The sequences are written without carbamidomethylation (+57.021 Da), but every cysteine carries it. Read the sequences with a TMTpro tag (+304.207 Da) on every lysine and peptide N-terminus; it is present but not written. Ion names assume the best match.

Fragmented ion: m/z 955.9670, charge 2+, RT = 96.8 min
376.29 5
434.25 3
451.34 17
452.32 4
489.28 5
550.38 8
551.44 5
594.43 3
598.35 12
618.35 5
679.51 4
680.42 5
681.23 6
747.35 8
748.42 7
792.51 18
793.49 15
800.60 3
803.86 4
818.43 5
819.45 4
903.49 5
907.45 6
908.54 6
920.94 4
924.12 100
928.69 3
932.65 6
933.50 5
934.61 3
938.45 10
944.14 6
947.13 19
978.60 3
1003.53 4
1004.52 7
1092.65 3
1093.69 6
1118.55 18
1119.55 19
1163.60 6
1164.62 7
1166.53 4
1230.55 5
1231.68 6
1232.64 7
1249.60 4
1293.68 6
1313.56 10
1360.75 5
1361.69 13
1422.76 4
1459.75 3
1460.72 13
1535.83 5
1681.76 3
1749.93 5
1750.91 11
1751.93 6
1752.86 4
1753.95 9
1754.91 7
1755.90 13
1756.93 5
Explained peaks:
- 947.13: prec-H2O++
- 451.34: y1
- 1460.72: b9
- 598.35: y2
- 1313.56: b8
- 681.23: b3
- 1230.55: y7
- 452.32: y1 M+1
- 1459.75: y9-H2O
- 594.43: b2
- 800.60: y4
Peptide: ECSPWM[Oxidation]SDFK
Probability: 90%
Close rivals: none
Modified residues: oxidation on M6; Elemental formula: C72[13C]14H129N15[15N]4O25S2; Calculated monoisotopic mass: 1909.9200 Da; Precursor mass error: -0.3 ppm; Matched intensity: 18%; Backbone bonds with an ion: 5 of 9; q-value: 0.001; From protein: DNA-dependent protein kinase catalytic subunit (PRKDC, P78527); Location: 3682-3691; Protein's organism: Homo sapiens; Measured neutral mass: 1909.919 Da

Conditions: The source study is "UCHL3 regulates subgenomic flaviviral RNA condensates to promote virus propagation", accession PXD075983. Species sampled: Homo sapiens. Biotin-labelled proteins captured on streptavidin magnetic beads, eluted by boiling, digested, TMT labelled, peptides fractionated; LC-MS/MS on Q Exactive Orbitrap. Experimental condition: strain: HEK293; material: streptavidin pulldown of cell lysate; extract: biotinylated proteins (BASU proximity labelling, streptavidin enrichment); mixed conditions: ZIKV sfRNA-BoxB or control RNA motif, Zika virus or mock infection. Proteolysis was carried out with trypsin. Fragmentation was carried out by CID, with Q Exactive HF as the instrument. Fragment masses are of low resolution, good to about 0.5 m/z.